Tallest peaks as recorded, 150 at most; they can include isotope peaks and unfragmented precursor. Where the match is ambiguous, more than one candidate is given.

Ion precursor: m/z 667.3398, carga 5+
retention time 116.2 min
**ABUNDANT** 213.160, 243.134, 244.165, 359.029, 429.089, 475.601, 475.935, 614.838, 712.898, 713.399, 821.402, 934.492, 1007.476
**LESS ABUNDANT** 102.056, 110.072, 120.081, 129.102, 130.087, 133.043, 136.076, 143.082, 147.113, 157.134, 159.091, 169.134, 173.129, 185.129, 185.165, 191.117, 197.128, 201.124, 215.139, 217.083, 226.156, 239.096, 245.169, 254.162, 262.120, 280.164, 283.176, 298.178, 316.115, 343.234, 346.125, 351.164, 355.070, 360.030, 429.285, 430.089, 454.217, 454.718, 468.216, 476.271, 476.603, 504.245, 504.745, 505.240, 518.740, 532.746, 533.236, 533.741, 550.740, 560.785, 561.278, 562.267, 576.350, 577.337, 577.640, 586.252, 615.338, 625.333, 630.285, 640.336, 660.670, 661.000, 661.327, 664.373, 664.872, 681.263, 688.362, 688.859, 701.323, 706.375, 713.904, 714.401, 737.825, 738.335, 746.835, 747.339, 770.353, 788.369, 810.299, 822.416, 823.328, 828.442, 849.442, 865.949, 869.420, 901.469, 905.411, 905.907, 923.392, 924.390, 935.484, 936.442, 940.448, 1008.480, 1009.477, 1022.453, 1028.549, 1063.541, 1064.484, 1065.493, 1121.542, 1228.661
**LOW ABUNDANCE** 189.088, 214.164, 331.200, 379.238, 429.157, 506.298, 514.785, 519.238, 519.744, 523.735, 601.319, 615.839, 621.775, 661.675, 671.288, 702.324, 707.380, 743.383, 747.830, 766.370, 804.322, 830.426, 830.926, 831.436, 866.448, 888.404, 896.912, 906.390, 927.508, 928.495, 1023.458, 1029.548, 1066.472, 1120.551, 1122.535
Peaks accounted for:
- E immonium, 102.056
- H immonium, 110.072
- F immonium, 120.081
- y1-H2O, 129.102
- y1-NH3, 130.087
- y1, 147.113
- a2, 215.139
- b2, 243.134
- y5-NH3²⁺, 280.164
- int PGK, 283.176
- int PVT, 298.178
- int ESE, 346.125
- y4, 429.285
- y13³⁺, 475.601
- y13³⁺ 13C, 475.935
- y13³⁺ 13C2, 476.271
- y13³⁺ 13C3, 476.603
- y9²⁺, 514.785
- y5, 576.350
- y11²⁺, 614.838
- y11²⁺ 13C, 615.338
- y11²⁺ 13C2, 615.839
- y12²⁺, 664.373
- y12²⁺ 13C, 664.872
- b6-H2O, 671.288
- y13²⁺, 712.898
- y13²⁺ 13C, 713.399
- y13²⁺ 13C2, 713.904
- y13²⁺ 13C3, 714.401
- b7-H2O, 770.353
- b7, 788.369
- y7, 828.442
- b8-H2O, 869.420
- b17²⁺, 905.411
- b17²⁺ 13C, 905.907
- y8, 927.508
- y9, 1028.549
- y9 13C, 1029.548
- y11, 1228.661
Peptide candidates:
1. LESEETVVLEAHDANGDVPVTVTVHDFPGKK (90%)
Share of listed intensity explained: 33%
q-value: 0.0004
Precursor neutral mass: 3331.663 Da

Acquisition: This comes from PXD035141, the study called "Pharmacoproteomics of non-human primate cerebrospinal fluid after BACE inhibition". Sampled organism(s): Macaca mulatta. Recorded for this sample: material: cerebrospinal fluid. Proteolysis was carried out with trypsin. Mass spectrometer: Q Exactive. Fragmentation method: HCD.